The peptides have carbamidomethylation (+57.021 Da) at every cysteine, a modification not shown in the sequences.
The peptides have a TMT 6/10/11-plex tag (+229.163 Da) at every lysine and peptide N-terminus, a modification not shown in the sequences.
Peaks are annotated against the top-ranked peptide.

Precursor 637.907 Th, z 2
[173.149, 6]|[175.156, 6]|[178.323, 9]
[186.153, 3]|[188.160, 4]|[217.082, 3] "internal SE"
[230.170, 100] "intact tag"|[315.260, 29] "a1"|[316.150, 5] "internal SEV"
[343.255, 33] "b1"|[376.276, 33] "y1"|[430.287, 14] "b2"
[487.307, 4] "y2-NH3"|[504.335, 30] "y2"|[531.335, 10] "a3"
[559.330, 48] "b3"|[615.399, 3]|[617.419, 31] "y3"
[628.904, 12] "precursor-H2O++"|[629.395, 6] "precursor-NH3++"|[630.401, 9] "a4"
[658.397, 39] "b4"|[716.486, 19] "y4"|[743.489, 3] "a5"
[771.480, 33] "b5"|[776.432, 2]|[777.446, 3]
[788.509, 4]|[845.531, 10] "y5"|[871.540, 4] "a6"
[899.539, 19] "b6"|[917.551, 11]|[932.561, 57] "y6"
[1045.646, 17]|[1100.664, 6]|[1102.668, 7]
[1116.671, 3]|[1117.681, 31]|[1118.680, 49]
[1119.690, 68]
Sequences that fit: {"ISEVLQK": "firm, 99%"}
Chemical formula: C52[13C]8H105N11[15N]2O16
Monoisotopic mass: 1273.8011 Da
Matched intensity: 70%
Bonds covered: 6 of 6
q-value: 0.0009
Protein: Cytoskeleton-associated protein 4 (CKAP4, Q07065)
Organism: Homo sapiens
Measured neutral mass: 1273.799 Da
Order not shown by the fragments: none

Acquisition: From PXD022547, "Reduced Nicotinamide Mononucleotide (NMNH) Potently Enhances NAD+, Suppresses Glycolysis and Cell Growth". The sample comes from Homo sapiens. Experimental condition: material: cultured cells. Protease for the digest: trypsin. Mass spectrometer: Orbitrap Fusion Lumos. Fragmentation method: HCD.